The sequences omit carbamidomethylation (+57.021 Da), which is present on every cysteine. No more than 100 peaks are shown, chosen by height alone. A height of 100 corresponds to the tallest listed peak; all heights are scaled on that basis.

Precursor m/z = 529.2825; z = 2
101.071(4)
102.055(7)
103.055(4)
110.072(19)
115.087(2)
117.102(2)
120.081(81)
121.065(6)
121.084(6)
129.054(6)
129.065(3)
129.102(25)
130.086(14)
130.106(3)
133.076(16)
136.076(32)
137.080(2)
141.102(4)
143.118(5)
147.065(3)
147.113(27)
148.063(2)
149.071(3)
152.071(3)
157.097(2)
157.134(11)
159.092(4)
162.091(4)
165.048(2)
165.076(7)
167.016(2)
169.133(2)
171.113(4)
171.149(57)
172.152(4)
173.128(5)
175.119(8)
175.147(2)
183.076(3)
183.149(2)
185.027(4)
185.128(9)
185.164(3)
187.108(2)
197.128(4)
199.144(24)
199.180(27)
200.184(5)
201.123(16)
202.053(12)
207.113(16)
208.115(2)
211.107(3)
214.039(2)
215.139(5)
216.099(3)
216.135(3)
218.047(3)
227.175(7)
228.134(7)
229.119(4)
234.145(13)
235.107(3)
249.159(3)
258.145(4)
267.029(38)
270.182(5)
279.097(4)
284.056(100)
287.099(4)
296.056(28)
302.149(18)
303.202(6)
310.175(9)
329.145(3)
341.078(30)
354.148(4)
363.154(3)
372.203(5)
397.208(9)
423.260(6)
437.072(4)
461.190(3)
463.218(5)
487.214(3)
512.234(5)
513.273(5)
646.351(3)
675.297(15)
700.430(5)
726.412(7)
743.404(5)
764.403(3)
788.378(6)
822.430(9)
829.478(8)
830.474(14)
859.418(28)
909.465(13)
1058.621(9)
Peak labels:
- 147.113: y1
- 234.145: y2
- 397.208: y3
- 512.234: y4
- 675.297: y5
- 788.378: y6
- 859.418: y7
- 199.144: b2
- 270.182: b3
- 129.102: y1-18
- 130.086: y1-17
- 216.135: y2-18
- 329.145: y5-18(2+)
- 171.149: a2
- 463.218: int. AIYD
- 136.076: Imm-Y
- 130.106: y1-18+i
- 137.080: Imm-Y+i
- 172.152: a2+i
Top hit: VVAIYDYSK
Confidence in the match: 0.99
PTMs: none
Precursor mass error: +1.2 ppm
Cleavages seen: 7 of 8
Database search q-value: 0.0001
Organism: Danio rerio
Measured neutral mass: 1056.550 Da

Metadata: This sample is of Danio rerio origin. The study tests how loss of Opa1, the gene behind autosomal optic atrophy, affects mitochondrial proteins in vivo, using zebrafish opa1 crispant larvae. Heads of opa1 crispant and buffer-injected control larvae at about 123 hours post fertilisation were compared by label-free proteomics. The sample: material: larval heads. For digestion, trypsin was used. The mass spectrometer used for acquisition was Q Exactive. Peaks come from MaxQuant's processed lists, in which most multiply charged fragments are given as 1+.